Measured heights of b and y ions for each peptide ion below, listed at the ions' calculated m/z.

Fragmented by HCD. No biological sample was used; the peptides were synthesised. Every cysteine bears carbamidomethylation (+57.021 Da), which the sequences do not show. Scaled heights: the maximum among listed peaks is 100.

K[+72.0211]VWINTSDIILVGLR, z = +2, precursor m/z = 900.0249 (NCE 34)
175.119 15 y1
288.203 14 y2
300.192 53 b2
345.224 22 y3
444.293 10 y4
486.271 49 b3
557.377 14 y5
599.355 7 b4
670.461 10 y6
713.398 1 b5
783.545 26 y7
898.572 11 y8
985.604 28 y9
1086.652 31 y10
1129.589 1 b9
1200.695 100 y11
1313.779 50 y12
1499.858 64 y13
1598.927 4 y14

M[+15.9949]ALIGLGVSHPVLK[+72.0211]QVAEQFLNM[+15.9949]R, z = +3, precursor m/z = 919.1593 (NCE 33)
175.119 7 y1
219.080 69 b2
322.154 4 y2
332.164 100 b3
436.197 8 y3
445.248 6 b4
502.269 9 b5
549.281 6 y4
615.353 2 b6
696.350 8 y5
771.443 2 b8
816.961 2 b15²⁺
824.408 9 y6
880.972 4 y14²⁺
949.501 3 y15²⁺
953.451 12 y7
993.017 4 y16²⁺
995.534 1 b10
1024.488 20 y8
1030.564 2 b19²⁺
1042.552 2 y17²⁺
1071.062 8 y18²⁺
1123.556 11 y9
1127.604 5 y19²⁺
1156.115 26 y20²⁺
1191.655 2 b12
1212.657 18 y21²⁺
1251.615 11 y10
1269.199 5 y22²⁺
1304.718 4 y23²⁺
1304.740 4 b13
1451.731 9 y11
1504.856 3 b14
1564.815 5 y12
1663.884 2 y13
1760.936 20 y14

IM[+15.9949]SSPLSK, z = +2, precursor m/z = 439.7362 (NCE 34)
147.113 21 y1
222.644 3 y4²⁺
234.145 64 y2
261.127 22 b2
266.160 2 y5²⁺
347.229 10 y3
348.159 3 b3
383.194 4 y7²⁺
435.191 6 b4
444.282 100 y4
531.314 23 y5
532.244 5 b5
618.346 91 y6
645.328 1 b6
765.381 65 y7

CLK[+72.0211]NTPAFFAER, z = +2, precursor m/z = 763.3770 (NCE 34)
175.119 17 y1
304.162 4 y2
375.199 8 y3
419.216 1 y7²⁺
474.238 2 b3
502.747 41 b8²⁺
522.267 11 y4
588.281 1 b4
669.336 10 y5
740.373 6 y6
837.425 100 y7
938.473 32 y8
1052.516 76 y9
1252.632 50 y10
1365.716 1 y11

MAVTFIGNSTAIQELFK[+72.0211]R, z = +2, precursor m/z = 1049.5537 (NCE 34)
175.119 14 y1
203.085 30 b2
302.153 14 b3
375.235 9 y2
403.201 11 b4
522.303 11 y3
550.269 8 b5
589.332 1 y9²⁺
635.388 14 y4
663.353 3 b6
720.375 1 b7
764.430 10 y5
892.489 23 y6
921.450 1 b9
1005.573 18 y7
1076.610 20 y8
1177.658 22 y9
1264.690 26 y10
1334.677 1 b13
1378.733 20 y11
1435.754 100 y12
1548.838 33 y13
1695.906 14 y14
1796.954 6 y15

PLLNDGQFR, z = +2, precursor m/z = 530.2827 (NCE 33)
175.119 9 y1
211.144 48 b2
322.187 3 y2
324.228 6 b3
438.271 2 b4
450.246 2 y3
507.267 38 y4
553.298 1 b5
622.294 16 y5
736.337 57 y6
849.421 100 y7
962.505 41 y8

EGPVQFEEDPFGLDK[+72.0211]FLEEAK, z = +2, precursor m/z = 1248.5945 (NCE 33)
147.113 22 y1
187.071 17 b2
218.150 46 y2
284.124 32 b3
347.193 29 y3
383.193 21 b4
476.235 44 y4
511.251 15 b5
589.319 64 y5
658.320 12 b6
736.388 49 y6
787.362 6 b7
916.405 4 b8
936.504 63 y7
993.473 7 y16²⁺
1031.432 4 b9
1051.531 41 y8
1164.615 13 y9
1221.636 37 y10
1368.705 10 y11
1465.757 100 y12
1580.784 14 y13
1709.827 6 y14
1838.870 4 y15
1985.938 4 y16

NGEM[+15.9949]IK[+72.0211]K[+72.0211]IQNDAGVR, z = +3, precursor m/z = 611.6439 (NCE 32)
172.072 11 b2
175.119 100 y1
274.187 5 y2
301.114 7 b3
331.209 7 y3
402.246 27 y4
436.733 2 y8²⁺
448.150 10 b4
481.237 8 b7²⁺
517.273 15 y5
536.791 1 y9²⁺
561.234 9 b5
631.316 40 y6
636.849 3 y10²⁺
759.374 36 y7
761.350 32 b6
780.372 4 b13²⁺
831.430 12 y13²⁺
872.458 18 y8
961.466 12 b7
1072.575 8 y9
1272.691 3 y10

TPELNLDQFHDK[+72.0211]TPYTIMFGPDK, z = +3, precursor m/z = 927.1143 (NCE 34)
147.113 19 y1
199.108 79 b2
262.140 11 y2
282.145 2 y5²⁺
328.150 70 b3
359.193 52 y3
416.214 91 y4
441.234 15 b4
555.277 10 b5
563.282 59 y5
584.789 5 y10²⁺
598.291 2 b10²⁺
635.313 2 y11²⁺
655.804 2 b11²⁺
668.361 5 b6
694.323 52 y6
755.862 10 b12²⁺
783.388 5 b7
806.386 5 b13²⁺
807.407 17 y7
861.414 18 y14²⁺
908.455 25 y8
911.447 7 b8
934.948 4 y15²⁺
936.444 4 b15²⁺
998.977 6 y16²⁺
1056.491 12 y17²⁺
1058.515 6 b9
1071.518 21 y9
1113.033 9 y18²⁺
1168.571 100 y10
1170.054 19 y19²⁺
1226.596 26 y20²⁺
1269.618 29 y11
1291.118 11 y21²⁺
1310.601 4 b11
1469.734 14 y12
1510.717 6 b12
1584.761 25 y13
1611.765 5 b13
1721.820 10 y14
1868.889 4 y15